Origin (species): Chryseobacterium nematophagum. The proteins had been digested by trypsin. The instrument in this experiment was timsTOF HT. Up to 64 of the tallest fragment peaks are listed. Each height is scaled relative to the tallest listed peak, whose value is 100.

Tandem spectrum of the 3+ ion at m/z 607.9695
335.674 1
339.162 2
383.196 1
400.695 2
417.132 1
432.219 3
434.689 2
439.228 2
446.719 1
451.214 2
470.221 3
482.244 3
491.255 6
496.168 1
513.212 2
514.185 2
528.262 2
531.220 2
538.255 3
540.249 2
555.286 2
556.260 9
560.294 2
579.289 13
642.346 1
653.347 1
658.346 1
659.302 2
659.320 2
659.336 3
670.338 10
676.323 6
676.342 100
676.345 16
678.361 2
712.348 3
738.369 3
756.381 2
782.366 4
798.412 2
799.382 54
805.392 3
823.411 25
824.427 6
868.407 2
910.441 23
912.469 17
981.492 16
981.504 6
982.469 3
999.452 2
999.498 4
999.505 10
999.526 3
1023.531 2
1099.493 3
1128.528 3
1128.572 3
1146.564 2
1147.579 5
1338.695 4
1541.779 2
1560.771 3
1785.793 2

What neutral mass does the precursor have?
Neutral mass: 1820.887 Da; formula: (m/z − 1.00728) × 3.

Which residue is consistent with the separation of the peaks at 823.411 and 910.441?
Between the peaks lies a gap of 87.030, matching serine (S), for which the residue mass is 87.032.

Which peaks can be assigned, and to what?
y4 at 432.219; y5 +F at 579.289; y6 +P at 676.342; y7 +F at 823.411; y8 +S at 910.441; y9 +I at 1023.531; b4 at 470.221; b6 +SL at 670.338; b6²⁺ at 335.674; b7 +E at 799.382; b8 +I at 912.469; b9 +S at 999.498; b10 +F at 1146.564; y6-NH3 at 659.320; y8-H2O²⁺ at 446.719; y14-H2O at 1560.771; b7-NH3 at 782.366; b9-H2O at 981.492; b9-NH3 at 982.469; b9-H2O²⁺ at 491.255; a6 at 642.346; int. PESLE at 556.260

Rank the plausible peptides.
DKPESLEISFPFNGNK
ID confidence: 0.99
Also possible: nothing close

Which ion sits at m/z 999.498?
m/z 999.498, ion b9, the first 9 residues (DKPESLEIS), charge 1+.